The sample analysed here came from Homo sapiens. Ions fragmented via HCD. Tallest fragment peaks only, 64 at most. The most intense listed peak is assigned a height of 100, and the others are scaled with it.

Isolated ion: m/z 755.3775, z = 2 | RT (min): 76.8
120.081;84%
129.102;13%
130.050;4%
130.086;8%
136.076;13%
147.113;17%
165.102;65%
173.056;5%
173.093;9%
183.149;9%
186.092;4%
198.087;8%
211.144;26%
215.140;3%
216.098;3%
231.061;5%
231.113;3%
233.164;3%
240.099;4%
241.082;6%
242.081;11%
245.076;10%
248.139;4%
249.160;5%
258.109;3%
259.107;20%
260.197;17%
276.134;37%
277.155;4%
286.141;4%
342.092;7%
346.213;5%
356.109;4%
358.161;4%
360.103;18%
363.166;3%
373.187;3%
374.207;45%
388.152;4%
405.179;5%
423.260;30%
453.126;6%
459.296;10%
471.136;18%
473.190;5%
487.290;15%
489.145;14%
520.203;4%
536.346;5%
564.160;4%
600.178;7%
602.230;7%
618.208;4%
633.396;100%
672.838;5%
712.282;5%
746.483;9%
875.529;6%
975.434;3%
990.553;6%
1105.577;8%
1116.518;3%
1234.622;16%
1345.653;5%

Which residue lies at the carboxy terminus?
Residue: lysine (K).

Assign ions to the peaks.
ion	m/z
y1 +K	147.113
y2 +L	260.197
y3 +Y	423.260
y4 +L	536.346
y5 +P	633.396
y6 +I	746.483
y7 +E	875.529
y8 +D	990.553
y9 +D	1105.577
y10 +E	1234.622
b2 +FQ	276.134
b3 +E	405.179
b4 +D	520.203
y1-H2O	129.102
y1-NH3	130.086
y11-H2O++	672.838
b2-NH3	259.107
b3-NH3	388.152
b5-NH3	618.208
a2	248.139
internal IP-CO	183.149
internal IP	211.144
internal DD	231.061
internal QE-H2O	240.099
internal ED	245.076
internal LY-CO	249.160
internal QE	258.109
internal LY	277.155
internal EDD-H2O	342.092
internal DEI	358.161
internal EDD	360.103
internal PLY	374.207
internal DDEI	473.190
internal IPLY	487.290
internal EDDE	489.145
F immonium	120.081
Y immonium	136.076

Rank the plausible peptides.
FQEDDEIPLYLK [0.99]

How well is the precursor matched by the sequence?
Theory gives m/z 755.3772; the error is then +0.4 ppm.